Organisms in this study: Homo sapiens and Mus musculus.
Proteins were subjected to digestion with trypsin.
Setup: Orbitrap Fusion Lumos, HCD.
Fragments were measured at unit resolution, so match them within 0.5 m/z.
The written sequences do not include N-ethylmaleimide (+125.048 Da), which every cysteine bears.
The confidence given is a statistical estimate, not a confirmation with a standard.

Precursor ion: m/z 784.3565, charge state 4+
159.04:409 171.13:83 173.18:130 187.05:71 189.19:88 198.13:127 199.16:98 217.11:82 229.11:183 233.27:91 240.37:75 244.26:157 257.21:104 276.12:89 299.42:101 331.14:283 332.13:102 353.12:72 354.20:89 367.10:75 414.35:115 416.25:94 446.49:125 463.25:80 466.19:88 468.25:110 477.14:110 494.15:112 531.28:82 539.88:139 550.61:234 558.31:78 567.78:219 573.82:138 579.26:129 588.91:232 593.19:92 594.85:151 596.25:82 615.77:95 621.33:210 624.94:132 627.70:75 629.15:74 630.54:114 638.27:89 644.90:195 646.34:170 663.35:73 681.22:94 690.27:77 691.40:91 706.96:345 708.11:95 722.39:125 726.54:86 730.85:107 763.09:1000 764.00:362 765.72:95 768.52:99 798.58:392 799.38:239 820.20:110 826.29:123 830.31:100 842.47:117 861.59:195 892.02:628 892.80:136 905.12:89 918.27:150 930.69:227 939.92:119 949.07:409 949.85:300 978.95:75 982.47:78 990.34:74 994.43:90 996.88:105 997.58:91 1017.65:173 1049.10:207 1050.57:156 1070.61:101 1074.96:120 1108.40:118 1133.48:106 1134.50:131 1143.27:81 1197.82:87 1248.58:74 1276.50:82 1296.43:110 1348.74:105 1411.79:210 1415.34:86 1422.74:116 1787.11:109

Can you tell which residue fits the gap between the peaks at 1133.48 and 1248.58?
Here the gap is 115.10, a match for aspartate (D) with its residue mass of 115.03.

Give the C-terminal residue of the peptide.
That is arginine (R).

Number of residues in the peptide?
26 residues long.

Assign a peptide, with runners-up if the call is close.
DTNYTLNTDSLDWALYDHLM[Oxidation]DFLADR - confident

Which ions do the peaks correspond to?
mz,ion
621.33,y5
1133.48,y9
1248.58,y10
624.94,y10^2+
1411.79,y11
763.09,y12^2+
798.58,y13^2+
594.85,y14^3+
949.07,y15^2+
1049.10,y17^2+
217.11,b2
331.14,b3
494.15,b4
558.31,y9-H2O^2+
477.14,b4-NH3
690.27,b6-H2O
691.40,b6-NH3
1108.40,b10-NH3
189.19,a2
466.19,a4
159.04,Imm-W

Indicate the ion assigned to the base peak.
m/z 763.09 = y12^2+; the last 12 residues (LYDHLMDFLADR), charge 2+.